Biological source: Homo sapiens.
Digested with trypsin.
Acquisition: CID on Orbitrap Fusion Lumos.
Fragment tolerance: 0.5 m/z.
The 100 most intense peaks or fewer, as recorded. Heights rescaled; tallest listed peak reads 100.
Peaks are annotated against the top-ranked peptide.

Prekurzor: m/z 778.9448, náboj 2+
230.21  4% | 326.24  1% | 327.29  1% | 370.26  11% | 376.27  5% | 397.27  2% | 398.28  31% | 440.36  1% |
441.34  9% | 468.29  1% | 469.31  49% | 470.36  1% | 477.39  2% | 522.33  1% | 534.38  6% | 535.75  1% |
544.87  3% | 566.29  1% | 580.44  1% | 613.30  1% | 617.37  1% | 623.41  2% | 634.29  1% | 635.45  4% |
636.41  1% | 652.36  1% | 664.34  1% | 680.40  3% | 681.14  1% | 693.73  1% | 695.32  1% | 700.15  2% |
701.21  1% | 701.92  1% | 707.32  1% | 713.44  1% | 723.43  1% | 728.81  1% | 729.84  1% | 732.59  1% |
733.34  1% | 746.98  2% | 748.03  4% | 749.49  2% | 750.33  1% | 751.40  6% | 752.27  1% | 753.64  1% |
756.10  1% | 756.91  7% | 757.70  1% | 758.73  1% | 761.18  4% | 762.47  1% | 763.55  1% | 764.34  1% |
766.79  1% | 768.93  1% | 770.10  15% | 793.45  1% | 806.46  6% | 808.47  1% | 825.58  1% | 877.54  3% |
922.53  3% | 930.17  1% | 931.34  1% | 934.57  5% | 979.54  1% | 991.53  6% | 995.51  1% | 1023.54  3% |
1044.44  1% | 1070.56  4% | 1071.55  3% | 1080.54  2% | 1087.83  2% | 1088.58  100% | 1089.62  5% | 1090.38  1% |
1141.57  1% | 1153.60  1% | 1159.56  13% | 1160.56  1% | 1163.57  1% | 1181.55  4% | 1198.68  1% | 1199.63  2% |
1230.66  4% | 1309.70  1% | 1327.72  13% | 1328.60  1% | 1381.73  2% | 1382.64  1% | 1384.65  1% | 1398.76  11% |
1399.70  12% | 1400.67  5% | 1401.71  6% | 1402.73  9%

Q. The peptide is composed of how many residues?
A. The peptide is 13 residues long.

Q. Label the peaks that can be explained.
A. 376.27 -> y1+, 477.39 -> y2+, 534.38 -> y3+, 635.45 -> y4+, 749.49 -> y5+, 806.46 -> y6+, 877.54 -> y7+, 934.57 -> y8+, 991.53 -> y9+, 1088.58 -> y10+, 544.87 -> y10++, 1159.56 -> y11+, 1230.66 -> y12+, 398.28 -> b2+, 469.31 -> b3+, 623.41 -> b5+, 680.40 -> b6+, 751.40 -> b7+, 922.53 -> b9+, 1023.54 -> b10+, 1181.55 -> b12+, 1070.56 -> y10-H2O+, 370.26 -> a2+, 441.34 -> a3+, 770.10 -> parent-H2O++, 470.36 -> b3+ iso1, 636.41 -> y4+ iso1, 750.33 -> y5+ iso1, 752.27 -> b7+ iso1, 1089.62 -> y10+ iso1, 1160.56 -> y11+ iso1

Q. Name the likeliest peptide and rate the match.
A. (tmt)-PAAPGGAGNTGTK(tmt) - near certain, 99%

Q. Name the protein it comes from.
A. Cytoskeleton-associated protein 5 (CKAP5, Q14008), residues 560 to 572.

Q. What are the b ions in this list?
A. b2, b3, b5, b6, b7, b9, b10 and b12.

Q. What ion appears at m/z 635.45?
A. The m/z 635.45 peak is y4+, meaning the last 4 residues (TGTK), charge 1+.